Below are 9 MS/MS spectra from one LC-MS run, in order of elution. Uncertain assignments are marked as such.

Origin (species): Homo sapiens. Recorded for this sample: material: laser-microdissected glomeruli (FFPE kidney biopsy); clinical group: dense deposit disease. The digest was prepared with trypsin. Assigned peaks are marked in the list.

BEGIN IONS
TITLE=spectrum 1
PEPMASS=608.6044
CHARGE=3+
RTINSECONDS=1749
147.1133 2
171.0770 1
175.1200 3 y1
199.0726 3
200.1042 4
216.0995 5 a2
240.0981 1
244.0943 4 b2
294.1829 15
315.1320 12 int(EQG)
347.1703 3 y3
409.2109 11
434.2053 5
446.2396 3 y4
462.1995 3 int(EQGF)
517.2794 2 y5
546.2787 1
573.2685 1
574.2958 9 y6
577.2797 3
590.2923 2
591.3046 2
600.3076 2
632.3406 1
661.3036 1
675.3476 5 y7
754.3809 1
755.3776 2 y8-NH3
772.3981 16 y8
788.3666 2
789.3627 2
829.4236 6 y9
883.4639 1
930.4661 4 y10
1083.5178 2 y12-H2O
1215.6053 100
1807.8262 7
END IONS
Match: [+57.0215]-GEQGFM[+15.9949]GNTGPTGAVGDR (0.65)

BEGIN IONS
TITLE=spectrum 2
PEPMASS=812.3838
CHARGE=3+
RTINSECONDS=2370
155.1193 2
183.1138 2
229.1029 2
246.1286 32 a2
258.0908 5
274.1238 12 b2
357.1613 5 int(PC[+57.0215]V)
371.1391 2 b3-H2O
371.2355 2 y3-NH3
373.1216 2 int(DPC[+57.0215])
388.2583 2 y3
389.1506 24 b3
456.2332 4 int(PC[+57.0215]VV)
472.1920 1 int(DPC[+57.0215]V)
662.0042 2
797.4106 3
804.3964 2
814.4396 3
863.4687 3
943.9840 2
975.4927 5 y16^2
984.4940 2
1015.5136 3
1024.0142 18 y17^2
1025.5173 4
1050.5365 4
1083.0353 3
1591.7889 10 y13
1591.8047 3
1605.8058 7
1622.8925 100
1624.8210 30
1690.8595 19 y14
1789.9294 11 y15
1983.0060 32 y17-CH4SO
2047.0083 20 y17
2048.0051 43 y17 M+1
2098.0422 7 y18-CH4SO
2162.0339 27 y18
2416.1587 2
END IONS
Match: C[+57.0215]LDPC[+57.0215]VVSEENM[+15.9949]NK[+14.0157]NNIQLK (0.25); C[+57.0215]LDPC[+57.0215]VVSEE[+14.0157]NM[+15.9949]NKNNIQLK (0.05); C[+57.0215]LDPC[+57.0215]VVSE[+14.0157]ENM[+15.9949]NKNNIQLK (0.05)
The peaks do not settle the modification site.

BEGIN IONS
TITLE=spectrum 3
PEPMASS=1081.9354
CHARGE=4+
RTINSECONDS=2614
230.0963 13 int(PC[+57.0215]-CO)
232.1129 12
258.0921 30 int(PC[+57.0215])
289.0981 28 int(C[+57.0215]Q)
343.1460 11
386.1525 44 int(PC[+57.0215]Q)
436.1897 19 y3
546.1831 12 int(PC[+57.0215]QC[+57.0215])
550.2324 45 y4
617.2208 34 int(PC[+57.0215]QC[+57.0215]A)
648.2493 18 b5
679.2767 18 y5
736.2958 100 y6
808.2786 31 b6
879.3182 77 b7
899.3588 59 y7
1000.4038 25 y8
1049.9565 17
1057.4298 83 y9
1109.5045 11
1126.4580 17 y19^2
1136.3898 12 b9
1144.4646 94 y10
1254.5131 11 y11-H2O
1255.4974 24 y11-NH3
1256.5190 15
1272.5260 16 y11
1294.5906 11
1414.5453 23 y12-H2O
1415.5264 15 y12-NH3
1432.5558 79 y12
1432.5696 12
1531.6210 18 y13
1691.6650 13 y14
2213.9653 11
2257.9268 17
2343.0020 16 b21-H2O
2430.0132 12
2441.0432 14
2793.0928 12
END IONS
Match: FDPC[+57.0215]QC[+57.0215]APC[+57.0215]PNNGR[+0.9840]PTLSGTEC[+57.0215]LC[+57.0215]VC[+57.0215]QSGTYGENC[+57.0215]EK (0.85)
Modifications: carbamidomethylation on C4, carbamidomethylation on C6, carbamidomethylation on C9, citrullination on R14, carbamidomethylation on C22, carbamidomethylation on C24, carbamidomethylation on C26 and carbamidomethylation on C35 | Matched intensity: 86% | Backbone bonds with an ion: 17 of 36 | Order not fixed by the main ion series: F1-Q5, P8-C9, P10-S18, G19-L23, C35-K37

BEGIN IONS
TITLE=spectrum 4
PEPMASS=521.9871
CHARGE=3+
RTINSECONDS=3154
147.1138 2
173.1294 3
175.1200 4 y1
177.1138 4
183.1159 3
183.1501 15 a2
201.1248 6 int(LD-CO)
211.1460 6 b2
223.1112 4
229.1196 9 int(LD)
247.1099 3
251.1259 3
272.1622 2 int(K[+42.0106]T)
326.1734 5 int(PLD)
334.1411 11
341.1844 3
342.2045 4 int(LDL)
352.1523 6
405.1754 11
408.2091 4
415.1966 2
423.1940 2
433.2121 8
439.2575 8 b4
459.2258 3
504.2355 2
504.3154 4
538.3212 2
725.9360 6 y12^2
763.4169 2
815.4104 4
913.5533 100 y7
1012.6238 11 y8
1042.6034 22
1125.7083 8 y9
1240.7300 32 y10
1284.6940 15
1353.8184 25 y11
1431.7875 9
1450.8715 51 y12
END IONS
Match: IPLDLVPK[+42.0106]TEIKR (0.55); IPLDLVPKTEIK[+42.0106]R (0.30)
The peaks do not settle the modification site.

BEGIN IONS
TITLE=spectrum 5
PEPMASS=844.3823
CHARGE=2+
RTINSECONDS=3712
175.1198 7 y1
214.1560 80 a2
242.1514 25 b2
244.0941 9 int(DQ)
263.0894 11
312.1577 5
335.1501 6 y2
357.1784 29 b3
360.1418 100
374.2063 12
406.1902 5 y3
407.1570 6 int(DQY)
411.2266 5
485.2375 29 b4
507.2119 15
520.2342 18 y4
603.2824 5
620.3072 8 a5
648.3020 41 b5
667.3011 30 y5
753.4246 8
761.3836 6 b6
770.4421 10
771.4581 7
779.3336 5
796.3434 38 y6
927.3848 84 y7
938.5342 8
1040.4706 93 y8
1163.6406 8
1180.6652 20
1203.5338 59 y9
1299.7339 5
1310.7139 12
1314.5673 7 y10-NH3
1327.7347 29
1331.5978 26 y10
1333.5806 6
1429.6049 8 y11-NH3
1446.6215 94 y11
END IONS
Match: [+57.0215]-ALDQYLMEFNAC[+57.0215]R (0.70)

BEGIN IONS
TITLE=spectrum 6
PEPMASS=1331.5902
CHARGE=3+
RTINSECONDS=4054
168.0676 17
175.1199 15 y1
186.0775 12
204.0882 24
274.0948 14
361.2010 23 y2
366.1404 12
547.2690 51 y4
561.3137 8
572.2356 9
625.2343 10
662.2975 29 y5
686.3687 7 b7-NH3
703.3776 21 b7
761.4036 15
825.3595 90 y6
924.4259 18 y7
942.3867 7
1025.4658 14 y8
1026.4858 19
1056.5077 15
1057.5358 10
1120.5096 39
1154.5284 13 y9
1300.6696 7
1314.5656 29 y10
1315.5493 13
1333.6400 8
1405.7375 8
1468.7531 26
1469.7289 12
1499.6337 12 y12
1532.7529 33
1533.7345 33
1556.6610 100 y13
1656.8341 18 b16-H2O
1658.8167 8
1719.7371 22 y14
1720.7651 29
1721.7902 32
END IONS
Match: AALGYNILTQEDAQSVYDASYYGGQC[+57.0215]ETVYN[+0.9840]GEWR (0.90)
Modifications: carbamidomethylation on C26 and deamidation on N31 | Matched intensity: 53% | Backbone bonds with an ion: 13 of 34 | Order not fixed by the main ion series: A1-I7, L8-Y21, G24-Q25, G32-E33

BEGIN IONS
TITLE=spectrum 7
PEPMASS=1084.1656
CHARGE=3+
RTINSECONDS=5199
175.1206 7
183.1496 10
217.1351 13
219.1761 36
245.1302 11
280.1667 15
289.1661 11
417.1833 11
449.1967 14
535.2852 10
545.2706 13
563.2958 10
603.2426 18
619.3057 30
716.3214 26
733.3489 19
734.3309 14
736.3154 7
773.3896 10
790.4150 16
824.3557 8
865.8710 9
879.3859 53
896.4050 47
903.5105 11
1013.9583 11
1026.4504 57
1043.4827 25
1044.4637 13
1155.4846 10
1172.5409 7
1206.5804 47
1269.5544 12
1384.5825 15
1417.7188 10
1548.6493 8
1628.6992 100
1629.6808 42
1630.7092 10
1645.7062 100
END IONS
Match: unknown

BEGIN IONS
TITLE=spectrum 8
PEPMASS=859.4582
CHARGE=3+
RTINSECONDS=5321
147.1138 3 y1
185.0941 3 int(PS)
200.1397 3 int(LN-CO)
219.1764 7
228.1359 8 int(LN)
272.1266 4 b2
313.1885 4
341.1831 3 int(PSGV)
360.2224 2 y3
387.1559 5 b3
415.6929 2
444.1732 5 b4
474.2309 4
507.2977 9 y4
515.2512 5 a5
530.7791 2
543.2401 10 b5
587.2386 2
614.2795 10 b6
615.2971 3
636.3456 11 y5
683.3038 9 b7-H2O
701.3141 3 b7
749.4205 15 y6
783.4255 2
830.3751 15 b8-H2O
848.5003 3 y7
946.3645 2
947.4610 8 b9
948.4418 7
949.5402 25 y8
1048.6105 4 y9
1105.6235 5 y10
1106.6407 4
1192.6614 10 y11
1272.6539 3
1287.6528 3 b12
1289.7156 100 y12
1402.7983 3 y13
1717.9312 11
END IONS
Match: [+57.0215]-VDDGVASFVLNLPSGVTVLEFNVK (0.70)

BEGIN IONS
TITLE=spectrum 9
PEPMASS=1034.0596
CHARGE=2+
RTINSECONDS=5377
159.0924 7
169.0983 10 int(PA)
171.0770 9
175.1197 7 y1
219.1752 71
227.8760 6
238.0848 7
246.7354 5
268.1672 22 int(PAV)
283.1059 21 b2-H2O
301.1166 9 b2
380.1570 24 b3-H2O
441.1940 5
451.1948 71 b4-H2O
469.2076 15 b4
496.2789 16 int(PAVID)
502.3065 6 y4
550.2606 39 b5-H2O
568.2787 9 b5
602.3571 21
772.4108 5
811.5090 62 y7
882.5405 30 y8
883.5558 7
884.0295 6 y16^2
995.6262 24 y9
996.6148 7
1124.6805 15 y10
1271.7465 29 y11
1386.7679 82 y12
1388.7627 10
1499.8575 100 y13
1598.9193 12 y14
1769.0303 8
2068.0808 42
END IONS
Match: E[+57.0215]NPAVIDFELAPIVDLVR (0.40); [+57.0215]-ENPAVIDFELAPIVDLVR (0.15)
The peaks do not settle the modification site.